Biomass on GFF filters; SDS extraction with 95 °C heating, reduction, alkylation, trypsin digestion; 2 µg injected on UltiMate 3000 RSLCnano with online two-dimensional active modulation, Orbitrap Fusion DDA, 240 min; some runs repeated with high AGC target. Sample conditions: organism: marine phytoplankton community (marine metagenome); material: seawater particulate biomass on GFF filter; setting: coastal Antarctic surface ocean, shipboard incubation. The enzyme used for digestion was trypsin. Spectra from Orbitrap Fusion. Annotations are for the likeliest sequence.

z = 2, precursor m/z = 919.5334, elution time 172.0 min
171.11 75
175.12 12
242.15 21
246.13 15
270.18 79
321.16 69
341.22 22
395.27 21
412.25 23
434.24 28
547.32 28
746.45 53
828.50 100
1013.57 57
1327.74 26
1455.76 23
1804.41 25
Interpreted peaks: 321.16 is y2 +C[Propionamide]K, 434.24 is y3 +L, 547.32 is y4 +L, 1327.74 is y13, 171.11 is b2 +VA, 270.18 is b3 +V, 242.15 is LGA internal, 341.22 is AVLG internal
Putative peptide: VAVLGAAGGIGQPLSLLC[Propionamide]K
Certainty: 40%
Other candidates: none close
Observed mass: 1837.052 Da